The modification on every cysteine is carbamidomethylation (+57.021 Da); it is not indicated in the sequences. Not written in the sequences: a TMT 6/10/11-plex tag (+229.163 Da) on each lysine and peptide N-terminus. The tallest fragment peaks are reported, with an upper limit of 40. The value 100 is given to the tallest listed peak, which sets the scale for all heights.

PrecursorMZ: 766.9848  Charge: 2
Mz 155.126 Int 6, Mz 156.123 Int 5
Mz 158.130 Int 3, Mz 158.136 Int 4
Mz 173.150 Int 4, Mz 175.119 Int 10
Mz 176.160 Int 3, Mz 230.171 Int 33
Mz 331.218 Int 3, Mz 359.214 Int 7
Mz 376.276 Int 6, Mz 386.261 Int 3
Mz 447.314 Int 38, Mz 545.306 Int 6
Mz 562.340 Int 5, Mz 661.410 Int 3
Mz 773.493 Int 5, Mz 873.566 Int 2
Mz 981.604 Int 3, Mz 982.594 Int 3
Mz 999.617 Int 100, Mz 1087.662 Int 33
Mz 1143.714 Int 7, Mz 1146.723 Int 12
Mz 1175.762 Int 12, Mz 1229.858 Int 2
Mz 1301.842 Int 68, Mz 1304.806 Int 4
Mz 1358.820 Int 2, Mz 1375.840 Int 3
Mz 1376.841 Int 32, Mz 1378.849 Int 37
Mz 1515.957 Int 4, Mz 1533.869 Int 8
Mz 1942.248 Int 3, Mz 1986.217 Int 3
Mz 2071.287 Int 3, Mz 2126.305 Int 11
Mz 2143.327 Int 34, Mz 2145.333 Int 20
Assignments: intact tag (230.171), a1 (331.218), b1 (359.214), y1 (376.276), y2 (447.314), y3 (562.340), y4 (661.410), b3 (773.493)
Rank 1: EGKVVDAK
Chance of being right: 0.90
Calculated monoisotopic mass: 1531.9542 Da; From protein: Histone-binding protein RBBP4 (RBBP4, Q09028); Location: 213-220; Observed mass: 1531.955 Da; Residues the ladder does not order: G2-K3

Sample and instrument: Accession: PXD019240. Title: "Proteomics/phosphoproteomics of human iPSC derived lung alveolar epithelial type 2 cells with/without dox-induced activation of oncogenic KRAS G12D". Source species: Homo sapiens. Sample conditions: strain: iPSC line with NKX2-1 GFP and SFTPC tdTomato reporters; material: iPSC-derived alveolar epithelial type 2 cells; genotype: doxycycline-inducible KRAS G12D in AAVS1; extract: whole proteome; tmt mix: doxycycline vs vehicle. Protein digestion was performed with trypsin. The data come from Q Exactive HF-X. Fragments with a clear isotope pattern were recalculated as singly charged ions.